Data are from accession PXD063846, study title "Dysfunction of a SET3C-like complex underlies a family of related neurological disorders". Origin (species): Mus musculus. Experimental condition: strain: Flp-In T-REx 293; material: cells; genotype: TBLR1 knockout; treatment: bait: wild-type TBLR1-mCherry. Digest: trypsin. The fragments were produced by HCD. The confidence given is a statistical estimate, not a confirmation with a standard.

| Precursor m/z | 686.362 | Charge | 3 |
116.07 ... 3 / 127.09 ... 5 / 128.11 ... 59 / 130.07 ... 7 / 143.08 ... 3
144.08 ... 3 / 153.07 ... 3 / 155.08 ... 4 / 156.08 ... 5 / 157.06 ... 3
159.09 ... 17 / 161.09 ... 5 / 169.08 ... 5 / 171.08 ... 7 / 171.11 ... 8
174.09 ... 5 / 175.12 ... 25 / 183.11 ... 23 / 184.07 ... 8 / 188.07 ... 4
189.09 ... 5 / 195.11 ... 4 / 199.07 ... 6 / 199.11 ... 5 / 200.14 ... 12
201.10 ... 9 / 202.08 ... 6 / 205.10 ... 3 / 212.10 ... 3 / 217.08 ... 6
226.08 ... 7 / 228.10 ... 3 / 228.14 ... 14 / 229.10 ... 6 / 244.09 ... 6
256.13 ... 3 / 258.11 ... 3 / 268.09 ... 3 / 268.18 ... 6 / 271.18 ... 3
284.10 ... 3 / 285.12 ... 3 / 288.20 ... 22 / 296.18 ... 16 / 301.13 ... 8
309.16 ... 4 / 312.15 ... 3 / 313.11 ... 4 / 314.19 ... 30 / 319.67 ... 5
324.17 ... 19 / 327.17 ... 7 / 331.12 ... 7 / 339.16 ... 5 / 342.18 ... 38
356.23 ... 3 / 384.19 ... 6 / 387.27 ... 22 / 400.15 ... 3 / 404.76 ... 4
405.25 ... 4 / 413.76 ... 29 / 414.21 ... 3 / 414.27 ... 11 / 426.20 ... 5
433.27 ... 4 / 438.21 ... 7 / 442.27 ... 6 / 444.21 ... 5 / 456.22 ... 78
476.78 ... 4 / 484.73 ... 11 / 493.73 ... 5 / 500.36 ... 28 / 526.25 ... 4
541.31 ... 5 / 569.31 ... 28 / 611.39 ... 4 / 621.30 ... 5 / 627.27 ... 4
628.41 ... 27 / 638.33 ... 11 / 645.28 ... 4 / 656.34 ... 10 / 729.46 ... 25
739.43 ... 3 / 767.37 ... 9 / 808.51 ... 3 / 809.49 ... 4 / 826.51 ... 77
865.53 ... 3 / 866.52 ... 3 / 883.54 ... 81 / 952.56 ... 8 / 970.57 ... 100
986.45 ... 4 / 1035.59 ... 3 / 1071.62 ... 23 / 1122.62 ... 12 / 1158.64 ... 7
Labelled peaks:
175.12  y1 +R
288.20  y2 +L
387.27  y3 +V
500.36  y4 +L
628.41  y5 +Q
729.46  y6 +T
826.51  y7 +P
413.76  y7^2
883.54  y8 +G
442.27  y8^2
970.57  y9 +S
1071.62  y10 +T
1158.64  y11 +S
342.18  b2 +[+42.0106]-IW
456.22  b3 +N
569.31  b4 +L
656.34  b5 +S
986.45  b8 +ENS
271.18  y2-NH3
611.39  y5-NH3
356.23  y6-H2O^2
808.51  y7-H2O
809.49  y7-NH3
404.76  y7-H2O^2
405.25  y7-NH3^2
865.53  y8-H2O
433.27  y8-H2O^2
952.56  y9-H2O
476.78  y9-H2O^2
324.17  b2-H2O
438.21  b3-H2O
638.33  b5-H2O
767.37  b6-H2O
128.11  a1
314.19  a2
541.31  a4
127.09  int. GP-CO
155.08  int. GP
161.09  int. ST-CO
171.08  int. ST-H2O
171.11  int. PT-CO
174.09  int. NS-CO
184.07  int. NS-H2O
189.09  int. ST
199.07  int. SE-H2O
199.11  int. PT
200.14  int. NL-CO
202.08  int. NS
217.08  int. SE
226.08  int. EN-H2O
228.14  int. NL
244.09  int. EN
256.13  int. GPT
301.13  int. WN
309.16  int. PTQ-H2O
313.11  int. SEN-H2O
327.17  int. PTQ
331.12  int. SEN
384.19  int. GPTQ
444.21  int. NLSE
159.09  imm W
Peptide: [+42.0106]-IWNLSENSTSGPTQLVLR 85%
Share of listed intensity explained: 82%; Backbone bonds with an ion: 15 of 17; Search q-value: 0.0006; From protein: F-box-like/WD repeat-containing protein TBL1XR1 (Tbl1xr1, Q8BHJ5); Position in protein: 195-212; Observed mass: 2056.064 Da